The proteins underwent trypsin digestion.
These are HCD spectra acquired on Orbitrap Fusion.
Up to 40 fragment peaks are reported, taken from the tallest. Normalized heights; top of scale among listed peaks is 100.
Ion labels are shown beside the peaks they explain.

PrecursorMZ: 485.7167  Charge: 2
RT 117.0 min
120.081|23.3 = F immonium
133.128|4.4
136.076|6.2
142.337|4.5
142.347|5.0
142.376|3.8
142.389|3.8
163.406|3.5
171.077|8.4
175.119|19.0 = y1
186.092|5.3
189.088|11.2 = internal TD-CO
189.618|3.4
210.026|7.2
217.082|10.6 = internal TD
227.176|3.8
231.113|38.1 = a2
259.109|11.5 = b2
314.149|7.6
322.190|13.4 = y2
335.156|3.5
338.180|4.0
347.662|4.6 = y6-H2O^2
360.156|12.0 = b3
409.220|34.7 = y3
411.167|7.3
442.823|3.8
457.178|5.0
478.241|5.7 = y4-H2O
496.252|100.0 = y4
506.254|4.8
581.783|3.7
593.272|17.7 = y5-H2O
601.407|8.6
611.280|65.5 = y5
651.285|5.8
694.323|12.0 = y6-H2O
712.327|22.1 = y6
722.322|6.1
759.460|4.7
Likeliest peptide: [Gln->pyro-Glu]-QFTDSSFR (99%)
Molecular formula: C43H59N11O15; Calculated monoisotopic mass: 969.4192 Da; Precursor mass error: -0.4 ppm; Intensity explained: 76%; Backbone bonds with an ion: 6 of 7; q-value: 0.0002; Neutral mass: 969.419 Da